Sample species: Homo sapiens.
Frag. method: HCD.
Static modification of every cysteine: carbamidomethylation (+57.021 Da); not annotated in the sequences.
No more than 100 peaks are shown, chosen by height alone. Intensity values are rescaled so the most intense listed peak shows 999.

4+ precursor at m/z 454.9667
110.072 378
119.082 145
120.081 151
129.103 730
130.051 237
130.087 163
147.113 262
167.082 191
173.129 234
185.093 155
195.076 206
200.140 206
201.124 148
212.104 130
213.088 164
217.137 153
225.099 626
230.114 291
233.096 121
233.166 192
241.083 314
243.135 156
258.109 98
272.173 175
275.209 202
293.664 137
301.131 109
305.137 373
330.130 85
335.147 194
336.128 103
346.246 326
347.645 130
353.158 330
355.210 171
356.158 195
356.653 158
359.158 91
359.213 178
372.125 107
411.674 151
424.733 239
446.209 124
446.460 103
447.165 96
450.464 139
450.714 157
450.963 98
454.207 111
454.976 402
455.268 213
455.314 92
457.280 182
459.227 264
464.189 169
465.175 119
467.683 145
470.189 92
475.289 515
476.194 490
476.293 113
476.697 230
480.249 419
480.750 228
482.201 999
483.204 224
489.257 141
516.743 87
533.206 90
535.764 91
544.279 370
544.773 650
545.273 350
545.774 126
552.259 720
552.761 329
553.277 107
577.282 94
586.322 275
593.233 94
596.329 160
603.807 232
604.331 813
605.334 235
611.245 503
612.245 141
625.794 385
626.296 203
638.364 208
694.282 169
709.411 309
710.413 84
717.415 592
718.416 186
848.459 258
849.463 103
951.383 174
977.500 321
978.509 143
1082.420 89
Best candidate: HSQEETQEMLEEAKK (0.99)
Molecular formula: C74H121N21O30S; Calculated mass: 1815.8309 Da; Mass error: +3.7 ppm; Share of listed intensity explained: 66%; Protein match: Prefoldin subunit 4 (PFDN4, Q9NQP4); Species: Homo sapiens; Observed mass: 1815.838 Da; Stretches of unproven order: H1-S2
Assigned peaks: 110.072 [imm. H] | 129.103 [y1-H2O] | 130.087 [y1-NH3] | 147.113 [y1] | 200.140 [internal AK] | 212.104 [internal TQ-H2O] | 225.099 [b2] | 230.114 [internal TQ] | 243.135 [internal LE] | 258.109 [internal QE] | 275.209 [y2] | 293.664 [y5-H2O++] | 330.130 [internal EEA] | 335.147 [b3-H2O] | 336.128 [b3-NH3] | 346.246 [y3] | 347.645 [b6-H2O++] | 353.158 [b3] | 356.653 [b6++] | 359.158 [internal ETQ] | 359.213 [y6++] | 411.674 [b7-H2O++] | 424.733 [y7++] | 450.464 [precursor-H2O++++] | 450.714 [precursor-NH3++++] | 450.963 [precursor-NH3++++ isotope] | 454.207 [a4] | 457.280 [y4-H2O] | 464.189 [b4-H2O] | 465.175 [b4-NH3] | 475.289 [y4] | 476.194 [b8-H2O++] | 476.293 [y4 isotope] | 476.697 [b8-H2O++ isotope] | 480.249 [y8-H2O++] | 480.750 [y8-H2O++ isotope] | 482.201 [b4] | 483.204 [b4 isotope] | 489.257 [y8++] | 544.279 [y9-H2O++] | 544.773 [y9-NH3++] | 545.273 [y9-NH3++ isotope] | 545.774 [y9-NH3++ 2nd isotope] | 586.322 [y5-H2O] | 593.233 [b5-H2O] | 603.807 [y10++] | 604.331 [y5] | 605.334 [y5 isotope] | 611.245 [b5] | 612.245 [b5 isotope] | 694.282 [b6-H2O] | 717.415 [y6] | 718.416 [y6 isotope] | 848.459 [y7] | 849.463 [y7 isotope] | 951.383 [b8-H2O] | 977.500 [y8] | 978.509 [y8 isotope] | 1082.420 [b9-H2O]